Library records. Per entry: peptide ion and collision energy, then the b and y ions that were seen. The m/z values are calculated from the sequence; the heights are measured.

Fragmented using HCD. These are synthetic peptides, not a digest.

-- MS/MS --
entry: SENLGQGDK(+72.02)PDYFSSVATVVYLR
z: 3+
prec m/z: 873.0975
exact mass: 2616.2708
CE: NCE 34
m/z (Th) & I & Annotation \\
175.119 & 20 & y1 \\
217.082 & 14 & b2 \\
288.203 & 5 & y2 \\
331.125 & 26 & b3 \\
444.209 & 13 & b4 \\
451.266 & 16 & y3 \\
501.230 & 5 & b5 \\
550.335 & 32 & y4 \\
607.270 & 5 & b11²⁺ \\
629.289 & 7 & b6 \\
649.403 & 19 & y5 \\
686.310 & 2 & b7 \\
750.451 & 48 & y6 \\
801.337 & 6 & b8 \\
808.920 & 2 & y14²⁺ \\
821.488 & 100 & y7 \\
920.556 & 25 & y8 \\
1001.453 & 17 & b9 \\
1007.588 & 33 & y9 \\
1094.620 & 46 & y10 \\
1213.533 & 8 & b11 \\
1241.689 & 17 & y11 \\
1376.596 & 7 & b12 \\
1404.752 & 5 & y12 \\
1616.832 & 8 & y14 \\

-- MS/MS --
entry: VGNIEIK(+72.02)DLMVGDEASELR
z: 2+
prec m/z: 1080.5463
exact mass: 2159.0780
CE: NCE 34
m/z (Th) & I & Annotation \\
157.097 & 15 & b2 \\
175.119 & 100 & y1 \\
271.140 & 39 & b3 \\
288.203 & 35 & y2 \\
513.267 & 14 & b5 \\
575.315 & 13 & y5 \\
704.357 & 40 & y6 \\
876.406 & 57 & y8 \\
975.474 & 30 & y9 \\
1106.515 & 37 & y10 \\
1219.599 & 45 & y11 \\
1334.626 & 41 & y12 \\
1534.742 & 35 & y13 \\
1647.826 & 30 & y14 \\

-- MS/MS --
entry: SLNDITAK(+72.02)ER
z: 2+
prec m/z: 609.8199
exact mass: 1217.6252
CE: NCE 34
m/z (Th) & I & Annotation \\
175.119 & 14 & y1 \\
201.123 & 27 & b2 \\
304.162 & 6 & y2 \\
315.166 & 6 & b3 \\
338.685 & 1 & y5²⁺ \\
430.193 & 19 & b4 \\
504.278 & 11 & y3 \\
543.277 & 1 & b5 \\
575.315 & 28 & y4 \\
644.325 & 1 & b6 \\
676.362 & 100 & y5 \\
715.362 & 1 & b7 \\
789.446 & 34 & y6 \\
904.473 & 30 & y7 \\
915.478 & 1 & b8 \\
1018.516 & 55 & y8 \\